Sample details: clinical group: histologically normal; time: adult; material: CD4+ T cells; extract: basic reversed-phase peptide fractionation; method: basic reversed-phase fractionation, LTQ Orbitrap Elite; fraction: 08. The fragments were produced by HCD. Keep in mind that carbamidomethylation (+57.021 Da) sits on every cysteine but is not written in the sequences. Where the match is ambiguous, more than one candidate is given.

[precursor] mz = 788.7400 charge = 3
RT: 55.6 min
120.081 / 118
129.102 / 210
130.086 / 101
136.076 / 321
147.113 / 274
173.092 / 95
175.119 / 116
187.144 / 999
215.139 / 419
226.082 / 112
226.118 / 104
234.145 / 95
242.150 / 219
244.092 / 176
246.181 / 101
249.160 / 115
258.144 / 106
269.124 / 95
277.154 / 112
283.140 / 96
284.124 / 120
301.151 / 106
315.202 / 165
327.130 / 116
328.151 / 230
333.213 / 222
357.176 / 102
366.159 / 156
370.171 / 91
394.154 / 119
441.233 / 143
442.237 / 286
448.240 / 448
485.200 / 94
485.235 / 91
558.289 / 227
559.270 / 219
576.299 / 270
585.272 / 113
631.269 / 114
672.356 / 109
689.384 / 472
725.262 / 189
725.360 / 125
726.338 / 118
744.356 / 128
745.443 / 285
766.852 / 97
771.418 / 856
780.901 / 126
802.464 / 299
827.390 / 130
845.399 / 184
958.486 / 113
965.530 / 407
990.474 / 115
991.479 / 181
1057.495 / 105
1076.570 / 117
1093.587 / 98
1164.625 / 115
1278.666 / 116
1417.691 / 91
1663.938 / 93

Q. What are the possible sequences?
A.
  TITGTQDQIQNAQYLLQN(deam)SVK: 0.99

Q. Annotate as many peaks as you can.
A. 187.144 a2; 689.384 y6; 448.240 y4; 215.139 b2; 965.530 y8; 136.076 immonium Y; 802.464 y7; 147.113 y1; 576.299 y5; 558.289 y5-H2O; 333.213 y3; 559.270 y5-NH3; 242.150 internal-QI; 129.102 y1-H2O; 845.399 b8; 244.092 internal-QD; 315.202 y3-H2O; 827.390 b8-H2O; 1076.570 y9-NH3; 1278.666 y11; 1164.625 y10; 249.160 internal-YL-CO; 958.486 b9; 277.154 internal-YL; 672.356 y6-NH3; 357.176 internal-DQI; 246.181 y2; 130.086 y1-NH3; 1093.587 y9; 485.235 internal-QDQI